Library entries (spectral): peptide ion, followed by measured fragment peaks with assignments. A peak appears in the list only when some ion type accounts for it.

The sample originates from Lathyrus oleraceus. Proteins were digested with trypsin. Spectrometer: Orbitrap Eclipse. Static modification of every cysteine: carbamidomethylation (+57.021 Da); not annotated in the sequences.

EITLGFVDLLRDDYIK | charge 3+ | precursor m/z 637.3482
-----
120.080 (204) "Imm-F"
129.102 (209) "y1-H2O"
130.086 (181) "y1-NH3"
136.075 (97) "Imm-Y"
147.113 (283) "y1"
177.102 (109) "int GF-CO"
205.096 (38) "int GF"
215.139 (876) "a2"
225.124 (111) "b2-H2O"
243.133 (76) "b2"
260.197 (126) "y2"
272.161 (63) "int TLG"
326.171 (324) "b3-H2O"
344.182 (41) "b3"
423.262 (98) "y3"
518.296 (72) "y8^2"
538.288 (73) "y4"
625.345 (74) "y10^2"
698.879 (93) "y11^2"
699.379 (133) "y11^2+i"
727.389 (788) "y12^2"
727.891 (999) "y12^2+i"
783.932 (193) "y13^2"
784.434 (284) "y13^2+i"
834.456 (286) "y14^2"
834.958 (423) "y14^2+i"
1035.589 (96) "y8"
1150.618 (153) "y9"
-----
Confidence: almost certain

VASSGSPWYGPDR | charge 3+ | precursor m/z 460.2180
-----
136.076 (220) "Imm-Y"
143.118 (353) "a2"
158.092 (38) "y1-NH3"
159.092 (94) "Imm-W"
171.113 (272) "b2"
175.119 (408) "y1"
214.082 (140) "int SSG-H2O"
232.093 (57) "int SSG"
240.135 (68) "b3-H2O"
258.145 (81) "b3"
273.119 (49) "y2-NH3"
290.149 (95) "y2"
319.125 (75) "int SSGS"
327.167 (72) "b4-H2O"
370.172 (160) "y3-NH3"
387.199 (153) "y3"
402.199 (45) "b5"
427.195 (126) "y4-NH3"
444.220 (742) "y4"
445.710 (55) "y7^2"
471.219 (193) "b6-H2O"
489.231 (81) "b6"
590.257 (999) "y5-NH3"
607.284 (439) "y5"
793.361 (85) "y6"
890.412 (108) "y7"
-----
Confidence: almost certain

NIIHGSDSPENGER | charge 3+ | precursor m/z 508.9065
-----
110.071 (186) "Imm-H"
158.092 (43) "y1-NH3"
175.119 (267) "y1"
195.088 (54) "int HG"
199.108 (132) "int PE-CO"
200.139 (596) "a2"
223.155 (43) "int IH-CO"
227.103 (148) "int PE"
228.135 (99) "b2"
251.150 (163) "int IH"
341.146 (43) "int PEN"
341.219 (42) "b3"
342.159 (157) "y6-H2O^2"
342.654 (122) "y6-NH3^2"
344.157 (42) "y3-NH3"
351.165 (697) "y6^2"
361.183 (286) "y3"
397.146 (120) "int HGSD"
458.200 (149) "y4-NH3"
475.226 (999) "y4"
478.276 (128) "b4"
535.298 (55) "b5"
583.744 (103) "y11-H2O^2"
586.258 (265) "y5-H2O"
587.248 (124) "y5-NH3"
592.750 (188) "y11^2"
604.268 (691) "y5"
622.332 (41) "b6"
649.294 (74) "y12^2"
684.297 (73) "y6-NH3"
701.321 (631) "y6"
720.331 (112) "b7-NH3"
737.357 (270) "b7"
788.356 (128) "y7"
796.395 (71) "a8"
806.377 (291) "b8-H2O"
824.388 (434) "b8"
1029.417 (52) "y10-H2O"
1047.429 (214) "y10"
-----
Confidence: almost certain

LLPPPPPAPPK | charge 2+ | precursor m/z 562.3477
-----
86.096 (32) "Imm-L/I"
129.102 (16) "y1-H2O"
147.113 (13) "y1"
167.118 (29) "int PP-CO"
195.113 (51) "int PP"
199.180 (104) "a2"
227.175 (39) "b2"
244.166 (47) "y2"
303.685 (49) "y6^2"
323.207 (14) "y3-H2O"
341.219 (123) "y3"
352.211 (252) "y7^2"
363.203 (52) "int PPPA"
400.737 (470) "y8^2"
449.264 (999) "y9^2"
460.256 (56) "int PPPPA"
509.309 (28) "y5"
557.309 (168) "int PPPPPA"
606.361 (120) "y6"
703.413 (361) "y7"
800.466 (205) "y8"
897.518 (119) "y9"
-----
Confidence: almost certain

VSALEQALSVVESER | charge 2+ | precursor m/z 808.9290
-----
157.133 (58) "int AL-CO"
159.076 (14) "int SA"
159.112 (34) "a2"
169.097 (112) "b2-H2O"
175.119 (95) "y1"
185.128 (44) "int AL"
187.107 (42) "b2"
200.103 (16) "int QA"
215.139 (19) "int LE-CO"
240.100 (34) "int EQ-H2O"
240.134 (559) "b3-H2O"
243.134 (89) "int LE"
254.150 (23) "int SAL-H2O"
258.109 (34) "int EQ"
258.145 (75) "b3"
272.161 (65) "int SAL"
304.163 (32) "y2"
311.135 (38) "int EQA-H2O"
313.188 (14) "int QAL"
314.171 (34) "int ALE"
329.146 (31) "int EQA"
343.235 (135) "a4"
353.220 (24) "b4-H2O"
371.191 (45) "int LEQ"
371.230 (74) "b4"
374.167 (17) "y3-NH3"
391.194 (163) "y3"
401.204 (138) "int SALE"
442.231 (48) "int ALEQ"
472.274 (26) "a5"
482.262 (58) "b5-H2O"
500.272 (75) "b5"
502.228 (18) "y4-H2O"
520.237 (180) "y4"
550.289 (38) "y10-H2O^2"
559.293 (13) "y10^2"
610.320 (41) "b6-H2O"
619.306 (352) "y5"
628.331 (58) "b6"
681.357 (48) "b7-H2O"
699.367 (100) "b7"
718.374 (266) "y6"
787.399 (19) "y7-H2O"
794.443 (21) "b8-H2O"
805.406 (999) "y7"
812.452 (33) "b8"
881.477 (30) "b9-H2O"
899.492 (19) "b9"
900.481 (29) "y8-H2O"
918.489 (943) "y8"
971.525 (23) "y9-H2O"
989.526 (922) "y9"
1099.577 (61) "y10-H2O"
1100.558 (146) "y10-NH3"
1117.586 (864) "y10"
1228.618 (96) "y11-H2O"
1229.604 (53) "y11-NH3"
1246.629 (719) "y11"
1359.712 (138) "y12"
1430.741 (47) "y13"
1517.788 (23) "y14"
-----
Confidence: almost certain

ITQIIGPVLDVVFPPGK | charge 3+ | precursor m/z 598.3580
-----
101.071 (18) "Imm-Q"
120.080 (75) "Imm-F"
127.086 (30) "int GP-CO"
129.102 (21) "y1-H2O"
130.086 (11) "y1-NH3"
147.113 (18) "y1"
155.081 (31) "int GP"
171.149 (22) "int VV-CO"
187.107 (58) "y2-NH3"
187.144 (39) "a2"
197.128 (60) "b2-H2O"
199.143 (11) "int VV"
199.180 (22) "int II-CO"
204.134 (33) "y2"
214.155 (38) "int QI-CO"
215.102 (22) "int DV"
215.139 (31) "b2"
217.133 (51) "int FP-CO"
219.149 (28) "int VF-CO"
227.175 (15) "int II"
229.118 (44) "int LD"
230.113 (46) "int TQ"
242.149 (24) "int QI"
245.128 (39) "int FP"
247.144 (25) "int VF"
252.134 (11) "int PPG"
254.149 (45) "int GPV"
283.176 (11) "y3-H2O"
301.187 (174) "y3"
310.213 (22) "int PVL"
314.171 (30) "int DVV"
325.187 (134) "b3-H2O"
328.187 (23) "int VLD"
343.197 (168) "b3"
355.234 (13) "int QII"
367.234 (38) "int IGPV"
380.229 (58) "y4-H2O"
398.240 (999) "y4"
412.259 (13) "int QIIG"
425.240 (53) "int PVLD"
427.254 (11) "int VLDV"
428.287 (46) "a4"
438.272 (18) "b4-H2O"
456.282 (229) "b4"
527.298 (32) "y10-NH3^2"
541.370 (30) "a5"
545.308 (303) "y5"
551.355 (23) "b5-H2O"
569.366 (95) "b5"
608.376 (42) "b6-H2O"
609.367 (35) "b6-NH3"
626.387 (119) "b6"
644.376 (174) "y6"
723.435 (13) "b7"
743.446 (75) "y7"
794.510 (19) "a8"
804.496 (15) "b8-H2O"
822.507 (68) "b8"
858.471 (182) "y8"
971.553 (77) "y9"
1050.618 (44) "b10"
1149.684 (12) "b11"
1224.698 (14) "y12"
1225.700 (17) "y12+i"
-----
Confidence: almost certain